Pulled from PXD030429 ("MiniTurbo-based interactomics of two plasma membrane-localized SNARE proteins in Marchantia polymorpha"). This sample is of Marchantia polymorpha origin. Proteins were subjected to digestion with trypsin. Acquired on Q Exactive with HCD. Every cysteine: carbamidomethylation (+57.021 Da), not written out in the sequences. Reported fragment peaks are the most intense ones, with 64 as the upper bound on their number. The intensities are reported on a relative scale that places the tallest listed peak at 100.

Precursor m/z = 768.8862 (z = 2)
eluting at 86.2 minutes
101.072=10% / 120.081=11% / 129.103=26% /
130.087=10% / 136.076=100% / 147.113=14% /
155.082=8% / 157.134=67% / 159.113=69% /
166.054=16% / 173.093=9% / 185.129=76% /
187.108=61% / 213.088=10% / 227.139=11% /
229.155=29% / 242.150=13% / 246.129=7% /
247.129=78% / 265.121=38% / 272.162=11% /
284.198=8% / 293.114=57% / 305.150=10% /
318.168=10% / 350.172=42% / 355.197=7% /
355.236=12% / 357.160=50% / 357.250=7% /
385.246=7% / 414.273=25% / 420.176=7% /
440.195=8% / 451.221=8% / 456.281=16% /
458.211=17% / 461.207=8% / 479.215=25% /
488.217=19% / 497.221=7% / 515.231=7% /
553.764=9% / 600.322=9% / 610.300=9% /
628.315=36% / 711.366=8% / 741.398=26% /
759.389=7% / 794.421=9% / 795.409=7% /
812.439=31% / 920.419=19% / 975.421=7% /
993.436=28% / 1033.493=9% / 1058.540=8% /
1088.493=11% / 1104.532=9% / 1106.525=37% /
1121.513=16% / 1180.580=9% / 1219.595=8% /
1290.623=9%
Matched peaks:
mz,ion
136.076,imm. Y
247.129,y2
159.113,a2
187.108,b2
357.160,internal PMQ
350.172,b3
1106.525,b10
628.315,internal PMQTGL
812.439,y8-H2O
993.436,b9
479.215,b4
458.211,internal PMQT
355.236,internal GLIA
1088.493,b10-H2O
272.162,internal TGL
101.072,imm. Q
318.168,y3
1290.623,b12
461.207,b4-H2O
451.221,a4
1219.595,b11
284.198,internal GLI
1058.540,y10
515.231,internal PMQTG
385.246,internal TGLI
975.421,b9-H2O
Plausible peptides:
* SVYEPMQTGLIAID [0.99]
PTMs: none | Formula: C68H109N15O23S | Monoisotopic mass: 1535.7541 Da | Share of listed intensity explained: 51% | Cleavages seen: 7 of 13 | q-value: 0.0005 | Protein: ATP synthase subunit alpha, chloroplastic (atpA, P06283) | Measured neutral mass: 1535.758 Da | Specificity: one end was not made by the enzyme | Order not fixed by the main ion series: S1-V2, P5-G9, I13-D14